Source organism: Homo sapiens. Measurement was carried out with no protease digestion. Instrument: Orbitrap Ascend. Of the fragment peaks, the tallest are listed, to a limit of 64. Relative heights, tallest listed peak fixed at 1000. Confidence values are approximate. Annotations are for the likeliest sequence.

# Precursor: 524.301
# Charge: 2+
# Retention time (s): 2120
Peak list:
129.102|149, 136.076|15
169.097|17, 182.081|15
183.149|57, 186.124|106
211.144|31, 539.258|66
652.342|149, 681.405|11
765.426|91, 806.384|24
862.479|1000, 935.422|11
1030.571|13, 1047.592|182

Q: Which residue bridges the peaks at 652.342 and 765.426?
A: Spacing 113.084 -> leucine or isoleucine (L/I), residue mass 113.084.

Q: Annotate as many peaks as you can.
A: 136.08: imm Y, 169.10: b2-NH3, 182.08: y1, 183.15: int. PL-CO, 186.12: b2, 211.14: int. PL, 539.26: y4, 652.34: y5, 681.41: int. PLISRN, 765.43: y6, 862.48: y7, 1047.59: p

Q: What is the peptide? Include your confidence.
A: GKPLISRNY (99%)